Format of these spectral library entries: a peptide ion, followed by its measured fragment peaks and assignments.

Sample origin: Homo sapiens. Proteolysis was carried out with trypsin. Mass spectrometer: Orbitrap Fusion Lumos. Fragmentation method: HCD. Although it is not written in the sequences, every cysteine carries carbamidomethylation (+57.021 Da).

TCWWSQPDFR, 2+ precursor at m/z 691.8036
#1 120.081 : 122 [imm(F)]
#2 127.087 : 40
#3 129.103 : 70
#4 130.066 : 15
#5 130.087 : 16
#6 136.076 : 24
#7 143.118 : 17
#8 147.113 : 36
#9 155.082 : 203
#10 159.092 : 78 [imm(W)]
#11 169.134 : 49
#12 171.077 : 25
#13 172.109 : 73
#14 173.129 : 21
#15 175.119 : 46 [y1]
#16 186.088 : 15
#17 197.129 : 56
#18 198.077 : 15
#19 200.140 : 38
#20 205.099 : 21
#21 210.026 : 28
#22 215.104 : 21
#23 218.151 : 37
#24 223.109 : 36
#25 226.120 : 38
#26 227.049 : 25
#27 228.135 : 21
#28 232.130 : 20
#29 234.092 : 26 [a2]
#30 240.135 : 15
#31 254.151 : 16
#32 262.087 : 120 [b2]
#33 274.156 : 41
#34 276.136 : 42
#35 283.141 : 23
#36 289.189 : 43
#37 302.151 : 111
#38 305.164 : 15 [y2-NH3]
#39 322.189 : 128 [y2]
#40 331.178 : 36
#41 333.157 : 29
#42 339.204 : 42
#43 346.091 : 20
#44 347.210 : 22
#45 353.219 : 18
#46 357.156 : 33
#47 359.173 : 94
#48 360.226 : 55
#49 375.208 : 16
#50 391.112 : 46
#51 402.216 : 121
#52 404.230 : 17
#53 410.242 : 63
#54 419.231 : 37
#55 420.234 : 67
#56 430.211 : 275
#57 432.225 : 16
#58 448.167 : 25 [b3]
#59 458.243 : 19
#60 473.310 : 30
#61 481.279 : 89
#62 501.284 : 141
#63 511.269 : 32
#64 517.243 : 22 [y4-NH3]
#65 520.155 : 38
#66 529.279 : 213
#67 534.270 : 56 [y4]
#68 537.340 : 15
#69 552.317 : 72
#70 570.325 : 22
#71 586.299 : 20
#72 598.344 : 16
#73 601.369 : 34
#74 604.845 : 28
#75 612.385 : 73
#76 613.851 : 220
#77 662.327 : 20 [y5]
#78 680.395 : 29
#79 685.369 : 16
#80 698.422 : 999
#81 708.408 : 19
#82 749.361 : 134 [y6]
#83 754.393 : 28
#84 779.445 : 16
#85 791.478 : 26
#86 797.491 : 162
#87 827.431 : 25
#88 867.472 : 19
#89 868.523 : 75
#90 925.549 : 252
#91 935.440 : 140 [y7]
#92 938.500 : 27
#93 968.458 : 16
#94 971.588 : 17
#95 1009.546 : 17
#96 1072.615 : 94
#97 1121.518 : 136 [y8]
#98 1129.637 : 142
#99 1226.686 : 26
#100 1284.637 : 23
Reliability: 99%

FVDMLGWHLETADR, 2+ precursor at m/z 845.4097
#1 143.082 : 21
#2 155.082 : 50
#3 159.092 : 43 [imm(W)]
#4 171.077 : 96
#5 175.120 : 235 [y1]
#6 183.150 : 28
#7 211.145 : 23
#8 217.137 : 30 [int ML-CO]
#9 219.081 : 48 [int DM-CO]
#10 219.150 : 345 [a2]
#11 226.120 : 47
#12 228.135 : 26
#13 230.115 : 34
#14 242.114 : 26
#15 245.132 : 22 [int ML]
#16 247.076 : 65 [int DM]
#17 247.145 : 139 [b2]
#18 251.151 : 29 [int HL]
#19 268.131 : 68
#20 273.121 : 21 [y2-NH3]
#21 283.141 : 23
#22 290.148 : 32 [y2]
#23 297.157 : 44
#24 303.131 : 77
#25 318.147 : 21
#26 324.147 : 30 [int WH]
#27 331.109 : 30
#28 346.145 : 41 [int VDM]
#29 360.161 : 57 [int DML]
#30 361.185 : 40 [y3]
#31 362.173 : 736 [b3]
#32 377.183 : 25
#33 381.170 : 69 [int GWH]
#34 417.215 : 67
#35 421.214 : 139 [y7++]
#36 430.236 : 25
#37 438.201 : 32
#38 462.233 : 164 [y4]
#39 465.219 : 64 [a4]
#40 488.247 : 22
#41 493.217 : 58 [b4]
#42 494.251 : 45 [int LGWH]
#43 505.741 : 21 [y8-NH3++]
#44 507.236 : 24
#45 514.256 : 39 [y8++]
#46 535.255 : 47
#47 542.765 : 101 [y9++]
#48 550.250 : 24
#49 573.265 : 23 [y5-H2O]
#50 578.297 : 31
#51 588.345 : 21
#52 591.277 : 194 [y5]
#53 599.304 : 83 [y10++]
#54 606.293 : 25 [b5]
#55 616.355 : 30
#56 623.296 : 32
#57 626.303 : 21
#58 663.319 : 37 [b6]
#59 664.828 : 88 [y11++]
#60 667.312 : 46
#61 704.360 : 359 [y6]
#62 712.332 : 24
#63 722.341 : 102 [y12++]
#64 724.350 : 36
#65 740.323 : 28
#66 747.359 : 22
#67 763.430 : 36
#68 771.875 : 47 [y13++]
#69 772.398 : 38
#70 781.385 : 23
#71 802.378 : 28
#72 809.435 : 21
#73 823.408 : 21 [y7-H2O]
#74 824.397 : 39 [y7-NH3]
#75 836.408 : 34 [p-H2O++]
#76 837.428 : 23
#77 838.437 : 24
#78 841.420 : 595 [y7]
#79 849.402 : 28 [b7]
#80 853.398 : 32
#81 887.417 : 27
#82 910.418 : 43
#83 956.551 : 21
#84 958.465 : 33 [a8]
#85 986.463 : 52 [b8]
#86 1023.494 : 26
#87 1025.559 : 46
#88 1027.499 : 260 [y8]
#89 1040.506 : 22
#90 1066.510 : 32 [y9-H2O]
#91 1067.503 : 47 [y9-NH3]
#92 1084.521 : 999 [y9]
#93 1099.535 : 30 [b9]
#94 1154.538 : 36
#95 1180.584 : 22 [y10-NH3]
#96 1197.604 : 328 [y10]
#97 1269.565 : 38
#98 1328.648 : 128 [y11]
#99 1426.654 : 31 [y12-NH3]
#100 1443.672 : 321 [y12]
Reliability: 99%